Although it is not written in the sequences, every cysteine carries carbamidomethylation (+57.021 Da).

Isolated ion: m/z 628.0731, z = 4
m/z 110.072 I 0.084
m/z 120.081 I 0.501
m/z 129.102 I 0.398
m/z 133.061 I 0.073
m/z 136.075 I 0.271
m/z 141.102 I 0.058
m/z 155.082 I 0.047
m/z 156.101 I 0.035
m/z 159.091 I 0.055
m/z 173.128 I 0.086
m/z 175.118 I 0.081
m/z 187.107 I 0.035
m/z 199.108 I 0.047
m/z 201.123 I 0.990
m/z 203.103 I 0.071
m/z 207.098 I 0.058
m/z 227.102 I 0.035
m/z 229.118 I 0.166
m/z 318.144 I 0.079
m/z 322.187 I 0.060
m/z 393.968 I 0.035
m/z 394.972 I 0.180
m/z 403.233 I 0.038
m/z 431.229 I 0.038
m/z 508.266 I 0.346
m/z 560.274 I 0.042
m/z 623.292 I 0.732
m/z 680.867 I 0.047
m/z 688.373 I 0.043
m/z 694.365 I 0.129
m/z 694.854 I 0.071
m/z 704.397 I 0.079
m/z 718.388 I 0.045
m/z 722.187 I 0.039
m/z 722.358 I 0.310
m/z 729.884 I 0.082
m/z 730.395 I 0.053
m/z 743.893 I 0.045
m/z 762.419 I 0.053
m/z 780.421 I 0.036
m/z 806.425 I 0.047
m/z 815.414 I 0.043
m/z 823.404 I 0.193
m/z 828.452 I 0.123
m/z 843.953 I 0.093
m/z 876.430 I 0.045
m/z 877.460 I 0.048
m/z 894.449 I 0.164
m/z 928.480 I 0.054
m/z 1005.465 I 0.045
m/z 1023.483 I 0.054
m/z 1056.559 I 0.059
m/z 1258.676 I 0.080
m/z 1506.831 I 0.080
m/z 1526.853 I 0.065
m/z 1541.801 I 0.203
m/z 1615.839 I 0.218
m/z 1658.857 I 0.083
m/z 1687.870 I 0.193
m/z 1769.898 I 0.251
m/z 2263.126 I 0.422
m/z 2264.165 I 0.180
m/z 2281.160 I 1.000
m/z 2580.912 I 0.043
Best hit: DISDVERLKPGYLEATVDWFR, probability 99%
Modified residues: none
Formula: C114H173N29O35
Monoisotopic mass: 2508.2649 Da
Explained intensity: 69%
Species: Mus musculus
Fragment assignments: 2281.16 is y19 | 201.12 is a2 | 623.29 is y4 | 120.08 is immonium F | 2263.13 is y19-H2O | 508.27 is y3 | 722.36 is y5 | 136.08 is immonium Y | 1769.90 is b16-H2O | 1615.84 is b14 | 823.40 is y6 | 2264.17 is y19-NH3 | 229.12 is b2 | 894.45 is y7 | 843.95 is b15^2+ | 175.12 is y1 | 318.14 is PGY internal | 322.19 is y2 | 1056.56 is b9 | 159.09 is immonium W | 1023.48 is y8 | 928.48 is b8 | 155.08 is PG internal | 743.89 is b13^2+ | 1005.47 is y8-H2O | 876.43 is y7-H2O | 560.27 is y9-NH3^2+ | 431.23 is PGYL internal

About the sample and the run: Species of origin: Mus musculus. Proteolytic enzyme: trypsin. Measurements were performed with Q Exactive as the instrument.